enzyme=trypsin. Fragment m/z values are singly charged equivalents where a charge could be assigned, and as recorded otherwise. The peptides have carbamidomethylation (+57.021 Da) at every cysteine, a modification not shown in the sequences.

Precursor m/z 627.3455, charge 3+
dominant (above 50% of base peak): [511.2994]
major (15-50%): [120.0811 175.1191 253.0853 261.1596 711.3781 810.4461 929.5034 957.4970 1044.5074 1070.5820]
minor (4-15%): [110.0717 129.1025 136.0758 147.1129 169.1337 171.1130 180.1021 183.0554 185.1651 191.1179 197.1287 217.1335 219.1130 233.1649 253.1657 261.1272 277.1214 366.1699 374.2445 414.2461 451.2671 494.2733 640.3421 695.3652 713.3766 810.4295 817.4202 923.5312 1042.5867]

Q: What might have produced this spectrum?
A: LRPVCSPFLVAEPPAAR [0.99]

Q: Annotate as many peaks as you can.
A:
y1: 175.1191
y4: 414.2461
y5: 511.2994
y6: 640.3421
y7: 711.3781
y8: 810.4461
y9: 923.5312
b6: 713.3766
b7: 810.4295
b8: 957.4970
b9: 1070.5820
y5-17: 494.2733
b2-17: 253.1657
b6-18: 695.3652
a8: 929.5034
a9: 1042.5867
internal PV-28: 169.1337
internal VA: 171.1130
internal PV: 197.1287
internal FL-28: 233.1649
internal FL: 261.1596
imm. F: 120.0811

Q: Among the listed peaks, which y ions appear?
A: y1, y4, y5, y6, y7, y8 and y9.

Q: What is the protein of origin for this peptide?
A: SFRICE_014102 (SFRICE_014102, A0A2H1VXQ9, Spodoptera frugiperda), residues 692 to 708 (not unique: other genes encoding it, 2).